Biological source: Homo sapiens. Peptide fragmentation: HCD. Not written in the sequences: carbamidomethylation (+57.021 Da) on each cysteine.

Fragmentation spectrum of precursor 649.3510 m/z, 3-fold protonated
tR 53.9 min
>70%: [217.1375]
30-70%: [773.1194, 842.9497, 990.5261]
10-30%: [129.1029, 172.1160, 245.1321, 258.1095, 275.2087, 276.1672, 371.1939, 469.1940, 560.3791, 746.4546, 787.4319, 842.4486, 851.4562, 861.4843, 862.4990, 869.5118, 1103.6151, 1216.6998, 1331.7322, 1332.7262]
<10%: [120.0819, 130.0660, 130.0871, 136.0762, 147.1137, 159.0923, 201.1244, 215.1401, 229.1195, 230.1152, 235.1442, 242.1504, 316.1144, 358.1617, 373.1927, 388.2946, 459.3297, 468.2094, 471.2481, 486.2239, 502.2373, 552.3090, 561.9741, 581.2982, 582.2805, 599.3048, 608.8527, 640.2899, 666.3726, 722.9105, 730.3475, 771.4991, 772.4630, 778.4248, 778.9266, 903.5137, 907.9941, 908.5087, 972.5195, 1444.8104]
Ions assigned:
mz,ion
147.1137,y1
275.2087,y2
388.2946,y3
459.3297,y4
560.3791,y5
746.4546,y6
861.4843,y7
990.5261,y8
1103.6151,y9
552.3090,y9(2+)
1216.6998,y10
608.8527,y10(2+)
1331.7322,y11
666.3726,y11(2+)
1444.8104,y12
722.9105,y12(2+)
787.4319,y13(2+)
851.4562,y14(2+)
907.9941,y15(2+)
245.1321,b2
373.1927,b3
502.2373,b4
730.3475,b6
129.1029,y1-H2O
130.0871,y1-NH3
972.5195,y8-H2O
778.4248,y13-H2O(2+)
778.9266,y13-NH3(2+)
842.4486,y14-H2O(2+)
842.9497,y14-NH3(2+)
217.1375,a2
201.1244,int. ID-CO
229.1195,int. ID
230.1152,int. QE-CO
242.1504,int. LQ
258.1095,int. QE
358.1617,int. EID
371.1939,int. LQE
471.2481,int. EIDI
486.2239,int. QEID
159.0923,imm. W
1332.7262,y11 iso1
Best hit: MLQEIDILEDWTAIKK - firm, 99%
PTMs: none; Monoisotopic mass: 1945.0231 Da; Bonds covered: 15 of 15; Species: Homo sapiens